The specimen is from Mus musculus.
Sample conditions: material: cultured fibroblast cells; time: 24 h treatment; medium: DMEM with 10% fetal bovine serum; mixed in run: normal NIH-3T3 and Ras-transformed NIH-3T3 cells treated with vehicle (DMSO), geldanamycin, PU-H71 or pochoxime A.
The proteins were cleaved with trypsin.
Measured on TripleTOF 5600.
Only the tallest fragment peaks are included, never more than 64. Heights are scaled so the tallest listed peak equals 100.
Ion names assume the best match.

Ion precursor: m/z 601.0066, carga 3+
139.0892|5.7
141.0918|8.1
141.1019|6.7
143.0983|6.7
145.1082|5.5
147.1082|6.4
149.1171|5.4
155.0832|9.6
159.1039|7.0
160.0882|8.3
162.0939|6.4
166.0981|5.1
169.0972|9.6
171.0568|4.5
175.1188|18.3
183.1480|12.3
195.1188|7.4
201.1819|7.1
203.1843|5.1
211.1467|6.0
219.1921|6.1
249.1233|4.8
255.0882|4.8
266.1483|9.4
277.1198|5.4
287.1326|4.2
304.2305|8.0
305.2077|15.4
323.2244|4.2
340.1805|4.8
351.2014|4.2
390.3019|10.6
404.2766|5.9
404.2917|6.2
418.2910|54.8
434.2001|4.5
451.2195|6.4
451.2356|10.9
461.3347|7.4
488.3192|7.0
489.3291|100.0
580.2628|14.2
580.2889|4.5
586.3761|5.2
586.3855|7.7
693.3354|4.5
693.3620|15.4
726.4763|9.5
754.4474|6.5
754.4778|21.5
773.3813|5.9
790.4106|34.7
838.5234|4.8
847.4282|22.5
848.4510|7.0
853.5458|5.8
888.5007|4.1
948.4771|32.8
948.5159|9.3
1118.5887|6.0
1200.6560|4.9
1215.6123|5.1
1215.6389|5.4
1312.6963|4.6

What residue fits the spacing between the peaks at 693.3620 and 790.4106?
They sit 97.0486 apart, and that matches proline (P) (residue mass 97.0528).

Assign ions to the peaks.
- AP-CO internal, 141.1019
- GP internal, 155.0832
- AP internal, 169.0972
- y1, 175.1188
- EF-CO internal, 249.1233
- APP internal, 266.1483
- EF internal, 277.1198
- y2-NH3, 287.1326
- a1, 390.3019
- b1, 418.2910
- y3-NH3, 434.2001
- y3, 451.2356
- a2, 461.3347
- b2, 489.3291
- y4, 580.2628
- b3, 586.3855
- y5, 693.3620
- b5, 754.4778
- y6-NH3, 773.3813
- y6, 790.4106
- y7, 847.4282
- b6, 853.5458
- y8, 948.4771
- y10, 1118.5887
- y11, 1215.6389
- y12, 1312.6963

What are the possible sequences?
[iTRAQ8plex]-IAPPAVTGPLEFER (confidence 99%)

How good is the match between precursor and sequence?
Against the calculated m/z of 601.0102, the error is -6.0 ppm.

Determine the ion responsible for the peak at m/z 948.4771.
At m/z 948.4771: y8, corresponding to the last 8 residues (TGPLEFER), charge 1+.

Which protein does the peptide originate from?
Microsomal glutathione S-transferase 2 (Mgst2, A2RST1), residues 35 to 48.